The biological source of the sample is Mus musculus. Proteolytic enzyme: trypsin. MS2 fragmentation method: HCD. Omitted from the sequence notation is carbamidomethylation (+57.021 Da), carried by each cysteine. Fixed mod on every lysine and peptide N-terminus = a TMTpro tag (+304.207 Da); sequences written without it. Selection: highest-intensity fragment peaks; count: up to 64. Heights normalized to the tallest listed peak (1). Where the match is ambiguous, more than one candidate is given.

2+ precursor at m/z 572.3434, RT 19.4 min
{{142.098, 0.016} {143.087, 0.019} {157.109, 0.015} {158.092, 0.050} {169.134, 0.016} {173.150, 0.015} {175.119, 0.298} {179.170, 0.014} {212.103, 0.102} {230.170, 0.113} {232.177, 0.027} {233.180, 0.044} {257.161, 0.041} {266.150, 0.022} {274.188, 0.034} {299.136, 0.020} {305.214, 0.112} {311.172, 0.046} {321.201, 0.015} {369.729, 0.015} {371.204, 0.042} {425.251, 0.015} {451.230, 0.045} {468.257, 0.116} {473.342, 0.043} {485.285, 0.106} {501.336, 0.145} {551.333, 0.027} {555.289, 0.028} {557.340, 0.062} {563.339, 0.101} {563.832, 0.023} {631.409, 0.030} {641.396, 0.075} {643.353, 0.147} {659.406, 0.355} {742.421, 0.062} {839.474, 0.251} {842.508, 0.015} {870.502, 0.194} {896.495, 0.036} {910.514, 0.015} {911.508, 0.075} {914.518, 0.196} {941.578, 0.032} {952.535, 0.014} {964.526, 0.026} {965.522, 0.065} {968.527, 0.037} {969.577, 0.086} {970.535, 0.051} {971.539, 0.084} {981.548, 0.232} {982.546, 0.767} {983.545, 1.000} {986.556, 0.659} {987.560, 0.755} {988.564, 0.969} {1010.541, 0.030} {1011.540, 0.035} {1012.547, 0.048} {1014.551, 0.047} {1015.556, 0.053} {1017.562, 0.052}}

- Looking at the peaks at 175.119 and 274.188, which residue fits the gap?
  The spacing of 99.069 matches valine (V), whose residue mass is 99.068.

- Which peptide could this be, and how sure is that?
  PVASPNVR
ID confidence: 99%

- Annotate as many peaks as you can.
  {"y1-H2O+": 157.11, "y1-NH3+": 158.09, "y1+": 175.12, "y2-NH3+": 257.16, "y2+": 274.19, "SPN internal": 299.14, "whole tag": 305.21, "PNV internal": 311.17, "y3-NH3+": 371.20, "y4-NH3+": 468.26, "a2+": 473.34, "y4+": 485.29, "b2+": 501.34, "y5-NH3+": 555.29, "parent-H2O++": 563.34, "parent-NH3++": 563.83, "a4+": 631.41, "b4-H2O+": 641.40, "y6+": 643.35, "b4+": 659.41, "y7+": 742.42, "a6+": 842.51, "b6+": 870.50, "a7+": 941.58, "b7-NH3+": 952.54, "b7+": 969.58}